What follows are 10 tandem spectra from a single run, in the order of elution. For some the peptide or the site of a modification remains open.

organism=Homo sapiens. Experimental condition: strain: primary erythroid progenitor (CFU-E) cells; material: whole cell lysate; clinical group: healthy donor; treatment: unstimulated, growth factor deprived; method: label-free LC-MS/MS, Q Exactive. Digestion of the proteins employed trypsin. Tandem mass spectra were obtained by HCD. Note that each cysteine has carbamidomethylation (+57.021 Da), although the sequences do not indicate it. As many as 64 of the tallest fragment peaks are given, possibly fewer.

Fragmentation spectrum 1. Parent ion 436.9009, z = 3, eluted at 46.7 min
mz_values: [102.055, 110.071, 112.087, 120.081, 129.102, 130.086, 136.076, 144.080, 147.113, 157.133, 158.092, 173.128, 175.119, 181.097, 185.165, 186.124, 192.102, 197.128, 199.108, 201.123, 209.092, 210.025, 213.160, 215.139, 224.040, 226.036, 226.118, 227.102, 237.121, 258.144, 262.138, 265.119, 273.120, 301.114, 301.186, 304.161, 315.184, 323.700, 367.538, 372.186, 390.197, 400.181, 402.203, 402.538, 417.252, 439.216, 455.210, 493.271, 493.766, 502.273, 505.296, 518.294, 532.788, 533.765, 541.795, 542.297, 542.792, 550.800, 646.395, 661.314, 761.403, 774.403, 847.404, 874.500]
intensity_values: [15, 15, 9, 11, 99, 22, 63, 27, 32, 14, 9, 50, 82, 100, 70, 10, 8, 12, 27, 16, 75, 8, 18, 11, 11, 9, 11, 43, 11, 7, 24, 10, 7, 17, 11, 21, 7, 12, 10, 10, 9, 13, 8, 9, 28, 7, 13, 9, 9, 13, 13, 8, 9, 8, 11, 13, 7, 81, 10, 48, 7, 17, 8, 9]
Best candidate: [Gln->pyro-Glu]-QPPEIDKKNEK - 90%
PTMs: cyclisation to pyroglutamate on the N-terminus; Explained intensity: 41%; Species: Homo sapiens
Interpreted peaks: y1 = 147.113 | y3 = 390.197 | y4 = 518.294 | y5 = 646.395 | y5++ = 323.700 | y7 = 874.500 | y8++ = 502.273 | y9++ = 550.800 | y9+++ = 367.538 | b2 = 209.092 | y1-H2O = 129.102 | y1-NH3 = 130.086 | y2-H2O = 258.144 | y3-H2O = 372.186 | y5-NH3++ = 315.184 | y8-H2O++ = 493.271 | y8-NH3++ = 493.766 | y9-H2O++ = 541.795 | a2 = 181.097 | internal-PEID = 455.210 | imm(E) = 102.055 | y9-H2O++ iso1 = 542.297

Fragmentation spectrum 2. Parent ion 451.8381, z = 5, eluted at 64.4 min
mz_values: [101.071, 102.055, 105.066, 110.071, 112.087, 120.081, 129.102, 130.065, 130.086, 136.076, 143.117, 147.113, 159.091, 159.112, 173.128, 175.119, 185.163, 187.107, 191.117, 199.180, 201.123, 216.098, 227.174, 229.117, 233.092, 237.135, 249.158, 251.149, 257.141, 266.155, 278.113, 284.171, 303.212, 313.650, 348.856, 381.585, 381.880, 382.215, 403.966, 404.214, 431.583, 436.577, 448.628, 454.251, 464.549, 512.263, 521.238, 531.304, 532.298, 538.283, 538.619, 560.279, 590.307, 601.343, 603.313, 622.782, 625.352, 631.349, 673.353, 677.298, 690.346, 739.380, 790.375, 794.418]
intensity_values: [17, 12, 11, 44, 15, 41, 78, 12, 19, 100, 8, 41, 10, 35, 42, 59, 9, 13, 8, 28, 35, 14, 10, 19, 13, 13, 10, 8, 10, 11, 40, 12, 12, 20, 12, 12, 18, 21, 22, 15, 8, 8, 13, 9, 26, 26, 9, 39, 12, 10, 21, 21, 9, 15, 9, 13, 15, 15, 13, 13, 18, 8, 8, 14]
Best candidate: KVHYDPEKDVHIYEAQKR - 90%
PTMs: none; Explained intensity: 29%; Species: Homo sapiens
Interpreted peaks: y1 = 175.119 | y2 = 303.212 | y5 = 631.349 | y6 = 794.418 | y7++ = 454.251 | y8+++ = 348.856 | y9+++ = 381.880 | y13+++ = 538.283 | b5-NH3++ = 313.650 | imm(Q) = 101.071 | imm(E) = 102.055 | imm(H) = 110.071 | imm(R-NH3) = 112.087 | imm(Y) = 136.076 | y9+++ iso1 = 382.215

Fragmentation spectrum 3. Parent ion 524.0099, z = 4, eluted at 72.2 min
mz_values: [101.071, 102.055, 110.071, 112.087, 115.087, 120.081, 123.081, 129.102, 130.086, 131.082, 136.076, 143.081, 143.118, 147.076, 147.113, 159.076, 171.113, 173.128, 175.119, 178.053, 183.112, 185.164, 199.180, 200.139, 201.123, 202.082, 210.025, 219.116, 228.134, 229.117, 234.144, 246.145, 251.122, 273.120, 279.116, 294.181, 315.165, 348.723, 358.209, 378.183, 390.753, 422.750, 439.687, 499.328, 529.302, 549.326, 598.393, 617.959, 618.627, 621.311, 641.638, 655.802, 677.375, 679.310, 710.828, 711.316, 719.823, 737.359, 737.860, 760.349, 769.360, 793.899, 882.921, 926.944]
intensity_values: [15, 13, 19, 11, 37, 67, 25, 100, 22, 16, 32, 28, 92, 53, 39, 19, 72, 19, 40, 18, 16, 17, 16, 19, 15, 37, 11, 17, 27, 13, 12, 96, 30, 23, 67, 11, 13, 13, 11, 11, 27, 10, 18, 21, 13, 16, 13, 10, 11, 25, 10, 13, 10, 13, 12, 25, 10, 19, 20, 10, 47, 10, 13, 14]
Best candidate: VAASNIVQM[Oxidation]KDDHDKMFK - 50% or VAASNIVQMKDDHDKM[Oxidation]FK - 40%
Species: Homo sapiens
Interpreted peaks (first sequence): y1 = 147.113 | y2 = 294.181 | y10++ = 655.802 | y11++ = 719.823 | y12++ = 769.360 | y14++ = 882.921 | y15+++ = 617.959 | y16+++ = 641.638 | b2 = 171.113 | y1-H2O = 129.102 | y1-NH3 = 130.086 | y11-H2O++ = 710.828 | y11-NH3++ = 711.316 | y12-CH4SO++ = 737.359 | y12-H2O++ = 760.349 | a2 = 143.118 | internal-ASN = 273.120 | internal-SNI = 315.165 | imm(Q) = 101.071 | imm(H) = 110.071 | imm(F) = 120.081 | y12-CH4SO++ iso1 = 737.860

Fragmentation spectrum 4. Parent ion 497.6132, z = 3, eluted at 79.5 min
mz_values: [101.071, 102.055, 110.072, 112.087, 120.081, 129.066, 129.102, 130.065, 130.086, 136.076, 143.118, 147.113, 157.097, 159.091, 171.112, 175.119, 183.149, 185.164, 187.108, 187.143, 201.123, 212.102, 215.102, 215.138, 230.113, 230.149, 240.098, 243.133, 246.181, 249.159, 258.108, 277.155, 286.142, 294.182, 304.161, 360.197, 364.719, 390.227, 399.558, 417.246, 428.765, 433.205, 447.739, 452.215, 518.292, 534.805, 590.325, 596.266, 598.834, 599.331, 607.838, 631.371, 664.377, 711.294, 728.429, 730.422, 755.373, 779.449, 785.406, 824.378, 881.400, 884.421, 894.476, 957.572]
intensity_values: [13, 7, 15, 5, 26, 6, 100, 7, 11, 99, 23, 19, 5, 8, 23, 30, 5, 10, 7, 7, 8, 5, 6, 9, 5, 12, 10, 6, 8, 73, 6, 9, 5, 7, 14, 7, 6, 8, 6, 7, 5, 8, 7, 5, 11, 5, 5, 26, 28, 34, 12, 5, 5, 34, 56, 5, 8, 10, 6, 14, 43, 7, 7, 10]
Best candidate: YIQQ[Deamidated]TKPLTLER - 50% or YIQ[Deamidated]QTKPLTLER - 45%
Species: Homo sapiens
Interpreted peaks (first sequence): y1 = 175.119 | y2 = 304.161 | y3 = 417.246 | y4 = 518.292 | y5 = 631.371 | y6 = 728.429 | y6++ = 364.719 | y7++ = 428.765 | y8 = 957.572 | y10++ = 607.838 | y11++ = 664.377 | b2 = 277.155 | y9-H2O++ = 534.805 | y10-H2O++ = 598.834 | y10-NH3++ = 599.331 | a2 = 249.159 | internal-LT-CO = 187.143 | internal-LT = 215.138 | internal-QQ[Deamidated]-CO = 230.113 | internal-TK = 230.149 | internal-LE = 243.133 | internal-QQ[Deamidated] = 258.108 | imm(Q) = 101.071 | imm(E) = 102.055 | imm(R-NH3) = 112.087 | imm(Y) = 136.076

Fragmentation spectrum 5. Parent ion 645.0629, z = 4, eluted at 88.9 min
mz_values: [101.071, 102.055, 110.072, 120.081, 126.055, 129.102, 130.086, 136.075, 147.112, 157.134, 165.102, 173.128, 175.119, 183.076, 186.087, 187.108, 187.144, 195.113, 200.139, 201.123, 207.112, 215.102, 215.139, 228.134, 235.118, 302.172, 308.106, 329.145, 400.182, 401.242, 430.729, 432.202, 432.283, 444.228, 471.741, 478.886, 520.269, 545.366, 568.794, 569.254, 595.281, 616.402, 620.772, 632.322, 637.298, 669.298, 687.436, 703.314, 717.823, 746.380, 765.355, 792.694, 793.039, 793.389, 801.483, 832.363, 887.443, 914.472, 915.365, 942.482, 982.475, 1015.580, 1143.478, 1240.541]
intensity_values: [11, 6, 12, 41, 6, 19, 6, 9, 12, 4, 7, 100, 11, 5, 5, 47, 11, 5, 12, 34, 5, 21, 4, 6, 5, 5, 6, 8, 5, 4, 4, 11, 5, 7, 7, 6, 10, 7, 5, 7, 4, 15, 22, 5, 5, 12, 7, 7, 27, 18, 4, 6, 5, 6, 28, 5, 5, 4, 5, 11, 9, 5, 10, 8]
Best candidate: TVTIENHPHLPPPPMCSVHPCR isolated at M+1 - 75% or TVTIEN[Deamidated]HPHLPPPPMCSVHPCR - 15%
Species: Homo sapiens
Interpreted peaks (first sequence): y1 = 175.119 | y3 = 432.202 | y9 = 1143.478 | y10 = 1240.541 | y10++ = 620.772 | y11++ = 669.298 | y12++ = 717.823 | y12+++ = 478.886 | b2 = 201.123 | b3 = 302.172 | y13-H2O++ = 765.355 | a2 = 173.128 | imm(E) = 102.055 | imm(H) = 110.072

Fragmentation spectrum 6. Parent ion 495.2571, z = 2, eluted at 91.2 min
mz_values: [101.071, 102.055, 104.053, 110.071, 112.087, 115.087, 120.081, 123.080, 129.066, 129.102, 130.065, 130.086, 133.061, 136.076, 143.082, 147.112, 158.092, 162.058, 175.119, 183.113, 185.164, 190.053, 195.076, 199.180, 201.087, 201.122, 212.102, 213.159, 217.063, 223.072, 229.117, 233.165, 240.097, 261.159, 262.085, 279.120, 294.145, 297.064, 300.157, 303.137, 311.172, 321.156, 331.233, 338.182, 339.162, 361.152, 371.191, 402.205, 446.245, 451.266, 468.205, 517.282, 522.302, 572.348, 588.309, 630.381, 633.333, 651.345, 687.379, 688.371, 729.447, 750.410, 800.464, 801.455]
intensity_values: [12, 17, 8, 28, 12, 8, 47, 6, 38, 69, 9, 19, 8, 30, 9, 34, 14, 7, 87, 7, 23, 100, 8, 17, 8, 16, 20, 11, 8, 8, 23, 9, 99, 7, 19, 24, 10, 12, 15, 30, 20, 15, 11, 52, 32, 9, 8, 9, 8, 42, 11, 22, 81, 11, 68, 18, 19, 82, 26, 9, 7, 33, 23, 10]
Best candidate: [Gln->pyro-Glu]-QQVEALYR - 99%
PTMs: cyclisation to pyroglutamate on the N-terminus; Explained intensity: 48%; Species: Homo sapiens
Interpreted peaks: y1 = 175.119 | y2 = 338.182 | y3 = 451.266 | y4 = 522.302 | y5 = 651.345 | y6 = 750.410 | b2 = 240.097 | b3 = 339.162 | b4 = 468.205 | y1-NH3 = 158.092 | y5-H2O = 633.333 | b2-NH3 = 223.072 | b3-H2O = 321.156 | a2 = 212.102 | a3 = 311.172 | internal-EA = 201.087 | internal-VE-CO = 201.122 | internal-VE = 229.117 | internal-VEA = 300.157 | imm(Q) = 101.071 | imm(E) = 102.055 | imm(R-NH3) = 112.087 | imm(Y) = 136.076

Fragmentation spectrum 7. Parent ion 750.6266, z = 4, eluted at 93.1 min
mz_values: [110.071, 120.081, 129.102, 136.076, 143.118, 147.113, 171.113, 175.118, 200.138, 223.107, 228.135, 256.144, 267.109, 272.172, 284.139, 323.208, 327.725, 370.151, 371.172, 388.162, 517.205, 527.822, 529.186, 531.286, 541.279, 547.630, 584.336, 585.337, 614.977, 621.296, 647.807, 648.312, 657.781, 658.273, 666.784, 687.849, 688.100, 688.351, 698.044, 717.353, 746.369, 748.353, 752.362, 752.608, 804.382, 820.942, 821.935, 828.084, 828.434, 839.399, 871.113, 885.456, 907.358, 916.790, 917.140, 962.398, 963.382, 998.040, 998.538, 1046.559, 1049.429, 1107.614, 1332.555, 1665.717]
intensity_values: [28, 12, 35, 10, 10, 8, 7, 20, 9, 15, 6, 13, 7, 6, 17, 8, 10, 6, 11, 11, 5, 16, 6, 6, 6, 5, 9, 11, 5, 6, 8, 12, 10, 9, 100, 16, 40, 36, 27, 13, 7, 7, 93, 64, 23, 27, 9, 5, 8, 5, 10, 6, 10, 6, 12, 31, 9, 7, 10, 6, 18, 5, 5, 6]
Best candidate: SYHEEFNPPKEPMKDDITGEPLIRR isolated at M+1 - 90%
PTMs: none; Explained intensity: 36%; Species: Homo sapiens
Interpreted peaks: y1 = 175.118 | y5++ = 327.725 | y9++ = 527.822 | y10++ = 585.337 | y14++ = 820.942 | y14+++ = 547.630 | y15++ = 885.456 | y17++ = 998.040 | y18++ = 1046.559 | y18+++ = 698.044 | y22+++ = 871.113 | y23+++ = 916.790 | y23++++ = 687.849 | b3 = 388.162 | b4 = 517.205 | b7 = 907.358 | b3-H2O = 370.151 | a2 = 223.107 | internal-PPK = 323.208 | imm(H) = 110.071 | imm(F) = 120.081 | imm(Y) = 136.076 | y23++++ iso1 = 688.100 | y23++++ iso2 = 688.351 | y17++ iso1 = 998.538

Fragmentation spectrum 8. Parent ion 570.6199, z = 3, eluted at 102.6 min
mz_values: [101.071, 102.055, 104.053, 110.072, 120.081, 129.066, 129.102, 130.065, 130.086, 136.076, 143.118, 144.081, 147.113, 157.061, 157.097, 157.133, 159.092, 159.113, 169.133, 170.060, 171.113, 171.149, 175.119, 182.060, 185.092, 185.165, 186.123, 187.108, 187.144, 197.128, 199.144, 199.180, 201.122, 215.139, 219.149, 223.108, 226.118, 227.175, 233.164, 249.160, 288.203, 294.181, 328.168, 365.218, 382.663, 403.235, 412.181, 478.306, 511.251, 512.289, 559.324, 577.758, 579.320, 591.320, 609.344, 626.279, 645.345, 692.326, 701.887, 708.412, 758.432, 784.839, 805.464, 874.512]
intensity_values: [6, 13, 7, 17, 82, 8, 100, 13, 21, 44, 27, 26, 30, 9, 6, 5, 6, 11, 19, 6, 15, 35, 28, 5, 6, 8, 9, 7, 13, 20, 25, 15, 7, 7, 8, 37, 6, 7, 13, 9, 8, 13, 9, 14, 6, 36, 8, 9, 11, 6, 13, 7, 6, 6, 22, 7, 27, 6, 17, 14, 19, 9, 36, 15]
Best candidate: EGKDVN[Deamidated]SSSPVMLAFK - 90%
PTMs: deamidation on N6; Explained intensity: 41%; Species: Homo sapiens
Interpreted peaks: y1 = 147.113 | y2 = 294.181 | y3 = 365.218 | y4 = 478.306 | y5 = 609.344 | y6 = 708.412 | y7 = 805.464 | y7++ = 403.235 | y1-H2O = 129.102 | y1-NH3 = 130.086 | b4-H2O = 412.181 | b5-H2O = 511.251 | b6-H2O = 626.279 | a1 = 102.055 | internal-PVM = 328.168 | internal-PVMLA = 512.289 | imm(M) = 104.053 | imm(F) = 120.081

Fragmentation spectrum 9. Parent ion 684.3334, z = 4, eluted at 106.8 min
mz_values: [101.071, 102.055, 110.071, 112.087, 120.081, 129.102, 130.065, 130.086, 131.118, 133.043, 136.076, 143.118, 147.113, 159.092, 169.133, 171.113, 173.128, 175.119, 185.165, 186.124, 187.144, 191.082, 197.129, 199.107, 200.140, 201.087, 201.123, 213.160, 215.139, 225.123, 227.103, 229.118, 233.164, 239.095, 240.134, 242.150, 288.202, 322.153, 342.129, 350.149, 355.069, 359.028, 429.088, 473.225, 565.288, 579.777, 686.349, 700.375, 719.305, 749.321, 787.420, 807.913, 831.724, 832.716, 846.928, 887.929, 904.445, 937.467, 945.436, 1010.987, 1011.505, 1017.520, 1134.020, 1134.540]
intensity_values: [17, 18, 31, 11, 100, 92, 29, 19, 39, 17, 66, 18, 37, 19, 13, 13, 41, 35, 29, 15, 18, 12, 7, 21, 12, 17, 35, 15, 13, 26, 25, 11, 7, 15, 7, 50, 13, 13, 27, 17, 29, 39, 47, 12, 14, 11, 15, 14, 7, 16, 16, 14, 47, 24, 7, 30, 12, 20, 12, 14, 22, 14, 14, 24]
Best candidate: IQPEDMFVCDINEKDISGPSPSKK - 90%
PTMs: only the fixed ones; Explained intensity: 38%; Species: Homo sapiens
Interpreted peaks: y1 = 147.113 | y8 = 787.420 | y15++ = 807.913 | y16++ = 887.929 | y17++ = 937.467 | y18++ = 1010.987 | y20++ = 1134.020 | y22+++ = 831.724 | b2 = 242.150 | y1-H2O = 129.102 | y1-NH3 = 130.086 | b2-NH3 = 225.123 | internal-PED = 342.129 | internal-PEDMFV = 719.305 | imm(Q) = 101.071 | imm(E) = 102.055 | imm(F) = 120.081 | imm(C(cam)) = 133.043

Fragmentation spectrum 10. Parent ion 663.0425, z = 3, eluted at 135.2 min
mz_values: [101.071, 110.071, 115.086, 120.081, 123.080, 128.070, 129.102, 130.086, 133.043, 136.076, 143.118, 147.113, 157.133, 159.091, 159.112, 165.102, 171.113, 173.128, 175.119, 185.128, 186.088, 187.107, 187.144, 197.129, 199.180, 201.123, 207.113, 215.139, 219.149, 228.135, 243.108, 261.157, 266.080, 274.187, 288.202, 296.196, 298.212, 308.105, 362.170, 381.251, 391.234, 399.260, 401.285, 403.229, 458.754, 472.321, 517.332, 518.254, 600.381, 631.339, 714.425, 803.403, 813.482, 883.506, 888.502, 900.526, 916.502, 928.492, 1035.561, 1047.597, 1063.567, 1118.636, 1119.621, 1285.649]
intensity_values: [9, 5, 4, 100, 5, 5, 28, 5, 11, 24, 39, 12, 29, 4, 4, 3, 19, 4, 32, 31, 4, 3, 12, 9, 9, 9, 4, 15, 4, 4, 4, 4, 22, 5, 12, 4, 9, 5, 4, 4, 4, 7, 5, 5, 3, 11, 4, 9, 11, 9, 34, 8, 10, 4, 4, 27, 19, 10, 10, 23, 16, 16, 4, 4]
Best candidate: ALITLGNNAAFSVNQAIIR isolated at M+1 - 85%
PTMs: none; Explained intensity: 61%; Species: Homo sapiens
Interpreted peaks: y1 = 175.119 | y2 = 288.202 | y3 = 401.285 | y4 = 472.321 | y5 = 600.381 | y6 = 714.425 | y8 = 900.526 | y9 = 1047.597 | y10 = 1118.636 | b2 = 185.128 | b3 = 298.212 | b4 = 399.260 | y8-NH3 = 883.506 | b4-H2O = 381.251 | a2 = 157.133 | internal-LG-CO = 143.118 | internal-SV-CO = 159.112 | internal-LG = 171.113 | internal-NA = 186.088 | internal-SV = 187.107 | internal-IT-CO = 187.144 | internal-IT-H2O = 197.129 | internal-IT = 215.139 | internal-NQ = 243.108 | imm(Q) = 101.071 | imm(F) = 120.081